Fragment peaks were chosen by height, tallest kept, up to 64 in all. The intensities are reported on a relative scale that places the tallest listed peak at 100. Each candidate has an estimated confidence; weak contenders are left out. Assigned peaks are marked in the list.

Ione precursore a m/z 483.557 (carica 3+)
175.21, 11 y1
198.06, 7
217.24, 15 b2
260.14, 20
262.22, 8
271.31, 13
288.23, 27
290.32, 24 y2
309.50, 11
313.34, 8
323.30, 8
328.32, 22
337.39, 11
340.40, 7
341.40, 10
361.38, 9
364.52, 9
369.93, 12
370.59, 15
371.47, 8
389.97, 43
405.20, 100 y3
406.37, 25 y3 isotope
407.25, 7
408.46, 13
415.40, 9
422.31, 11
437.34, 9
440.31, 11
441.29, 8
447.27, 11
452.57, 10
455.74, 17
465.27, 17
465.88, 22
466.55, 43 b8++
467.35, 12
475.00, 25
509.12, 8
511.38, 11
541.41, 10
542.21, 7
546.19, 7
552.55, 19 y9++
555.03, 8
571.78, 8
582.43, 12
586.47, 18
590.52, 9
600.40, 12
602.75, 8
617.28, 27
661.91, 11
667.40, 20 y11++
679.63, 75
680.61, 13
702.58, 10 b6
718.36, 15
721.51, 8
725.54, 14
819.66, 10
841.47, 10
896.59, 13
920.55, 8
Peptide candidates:
* DTEEVKDNIDDR - very high
Elemental formula: C57H93N17O27 | Bonds covered: 8 of 11 | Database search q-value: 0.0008 | Neutral mass: 1447.649 Da | Residues the ladder does not order: E4-K6, D7-N8

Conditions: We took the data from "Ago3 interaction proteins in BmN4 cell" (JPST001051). The analysed material came from Bombyx mori. Sample details: strain: BmN4; material: cell lysate; extract: anti-Ago3 immunoprecipitate. The protease here was trypsin. Instrument = LTQ Orbitrap Velos; fragmentation = CID. Fragment tolerance: 0.5 m/z.